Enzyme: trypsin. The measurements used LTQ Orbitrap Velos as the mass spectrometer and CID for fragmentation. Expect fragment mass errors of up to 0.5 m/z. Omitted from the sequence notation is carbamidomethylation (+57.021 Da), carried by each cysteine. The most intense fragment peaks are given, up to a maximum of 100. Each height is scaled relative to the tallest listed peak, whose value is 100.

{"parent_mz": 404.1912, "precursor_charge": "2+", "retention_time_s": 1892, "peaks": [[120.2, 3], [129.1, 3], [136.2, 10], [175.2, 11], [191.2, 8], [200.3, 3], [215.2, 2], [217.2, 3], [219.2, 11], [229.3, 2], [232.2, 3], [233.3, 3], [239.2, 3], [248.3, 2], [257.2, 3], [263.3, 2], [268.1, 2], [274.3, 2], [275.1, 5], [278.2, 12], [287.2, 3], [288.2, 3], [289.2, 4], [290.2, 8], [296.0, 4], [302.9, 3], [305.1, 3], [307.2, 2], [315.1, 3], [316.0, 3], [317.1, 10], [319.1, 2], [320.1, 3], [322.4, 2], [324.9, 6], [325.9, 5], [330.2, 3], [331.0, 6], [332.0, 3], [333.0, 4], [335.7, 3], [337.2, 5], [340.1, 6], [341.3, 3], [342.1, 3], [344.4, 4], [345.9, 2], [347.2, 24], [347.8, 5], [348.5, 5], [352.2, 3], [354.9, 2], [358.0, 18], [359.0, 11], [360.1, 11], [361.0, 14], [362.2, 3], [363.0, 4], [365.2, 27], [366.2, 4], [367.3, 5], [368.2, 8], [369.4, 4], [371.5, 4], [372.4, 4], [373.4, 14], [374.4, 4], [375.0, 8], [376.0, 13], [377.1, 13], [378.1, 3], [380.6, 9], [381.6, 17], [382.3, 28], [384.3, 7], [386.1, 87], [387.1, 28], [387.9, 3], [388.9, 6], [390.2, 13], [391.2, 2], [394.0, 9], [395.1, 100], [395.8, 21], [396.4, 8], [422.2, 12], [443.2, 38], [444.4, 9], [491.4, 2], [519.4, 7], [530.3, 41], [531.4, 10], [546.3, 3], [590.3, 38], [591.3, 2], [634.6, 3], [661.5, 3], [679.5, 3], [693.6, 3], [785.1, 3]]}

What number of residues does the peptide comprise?
Number of residues: 9.

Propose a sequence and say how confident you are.
GGYSGPGGR
How sure: very high, 99%

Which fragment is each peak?
136.2: immonium Y
175.2: y1
232.2: y2
278.2: b3
289.2: y3
347.2: b4-18 or y7^2+
365.2: b4
366.2: b4 iso1
376.0: y8^2+
386.1: y4
387.1: y4 iso1
395.1: precursor-18^2+
422.2: b5
443.2: y5
444.4: y5 iso1
530.3: y6
531.4: y6 iso1

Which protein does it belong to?
Outer membrane protein beta-barrel domain-containing protein (MXAN_5686, Q1D0J9), residues 41 to 49.

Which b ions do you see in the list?
b3, b4 and b5.

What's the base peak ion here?
The ion precursor-18^2+ accounts for m/z 395.1: the whole peptide after loss of water.

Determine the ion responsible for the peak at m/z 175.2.
You are looking at y1 at m/z 175.2, which corresponds to the last residue (R), charge 1+.